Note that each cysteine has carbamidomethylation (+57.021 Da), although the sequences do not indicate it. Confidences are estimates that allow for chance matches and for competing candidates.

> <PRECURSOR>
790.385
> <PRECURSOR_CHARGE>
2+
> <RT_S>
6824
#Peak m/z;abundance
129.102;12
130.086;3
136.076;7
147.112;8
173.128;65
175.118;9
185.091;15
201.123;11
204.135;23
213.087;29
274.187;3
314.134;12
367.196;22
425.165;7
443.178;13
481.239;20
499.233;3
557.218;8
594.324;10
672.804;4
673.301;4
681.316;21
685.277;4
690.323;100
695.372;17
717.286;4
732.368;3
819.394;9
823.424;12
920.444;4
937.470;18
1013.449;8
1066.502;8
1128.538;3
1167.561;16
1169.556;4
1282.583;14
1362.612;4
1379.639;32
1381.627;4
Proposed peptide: SIPDTENQTLNYGK
Match probability: 99%
PTMs: none | Chemical formula: C67H106N18O26 | Matched intensity: 87% | Protein: Sickle tail protein homolog (KIAA1217, Q5T5P2) | Protein positions: 1292-1305 | Organism: Homo sapiens | Residues whose order the peaks leave open: S1-I2, T5-E6
Labelled peaks: 129.102 y1-H2O, 130.086 y1-NH3, 136.076 Imm-Y, 147.112 y1, 173.128 a2, 185.091 internal PD-CO, 201.123 b2, 204.135 y2, 213.087 internal PD, 314.134 internal PDT, 367.196 y3, 443.178 internal PDTE, 481.239 y4, 557.218 internal PDTEN, 594.324 y5, 681.316 y12-H2O++, 685.277 internal PDTENQ, 690.323 y12++, 695.372 y6, 823.424 y7, 920.444 y8-NH3, 937.470 y8, 1167.561 y10, 1282.583 y11, 1362.612 y12-NH3, 1379.639 y12

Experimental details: The sample was sourced from Homo sapiens. Sample details: fraction: 08. How were the ions fragmented? By HCD.